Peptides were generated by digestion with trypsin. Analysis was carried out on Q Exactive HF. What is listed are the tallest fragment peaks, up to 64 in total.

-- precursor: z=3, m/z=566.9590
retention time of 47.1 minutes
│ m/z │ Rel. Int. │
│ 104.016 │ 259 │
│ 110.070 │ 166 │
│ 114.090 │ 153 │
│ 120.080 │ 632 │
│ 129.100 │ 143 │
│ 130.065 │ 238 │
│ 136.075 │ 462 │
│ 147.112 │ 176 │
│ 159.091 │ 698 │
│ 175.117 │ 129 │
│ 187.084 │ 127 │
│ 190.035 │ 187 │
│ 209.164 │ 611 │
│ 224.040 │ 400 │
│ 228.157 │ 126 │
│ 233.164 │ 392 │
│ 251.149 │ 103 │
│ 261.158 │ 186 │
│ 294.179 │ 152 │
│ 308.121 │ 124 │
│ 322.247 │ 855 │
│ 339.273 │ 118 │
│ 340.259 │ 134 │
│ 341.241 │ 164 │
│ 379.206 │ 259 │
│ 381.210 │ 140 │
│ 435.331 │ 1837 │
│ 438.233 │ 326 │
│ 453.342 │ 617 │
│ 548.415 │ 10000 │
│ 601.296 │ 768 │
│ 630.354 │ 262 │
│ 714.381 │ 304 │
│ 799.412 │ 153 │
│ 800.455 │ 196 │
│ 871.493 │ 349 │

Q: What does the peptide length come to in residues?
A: Residues: 14.

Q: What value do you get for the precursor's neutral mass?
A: 1697.855 Da; that is (m/z − 1.00728) times 3.

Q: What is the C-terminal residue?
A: Residue: lysine (K).

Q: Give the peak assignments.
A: 147.112 y1 +K; 294.179 y2 +F; 381.210 y3 +S; 438.233 y4 +G; 601.296 y5 +Y; 714.381 y6 +L; 379.206 b3 +IQH; 799.412 b7; 129.100 y1-H2O; 110.070 imm(H); 120.080 imm(F); 136.075 imm(Y); 159.091 imm(W)

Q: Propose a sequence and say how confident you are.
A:
1) IQHLGYSWLYGSFK, probability 0.99

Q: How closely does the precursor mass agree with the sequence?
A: Calculation gives m/z 566.9595, hence an error of -0.8 ppm.

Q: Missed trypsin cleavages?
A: Zero missed sites.

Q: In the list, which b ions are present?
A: b3 and b7.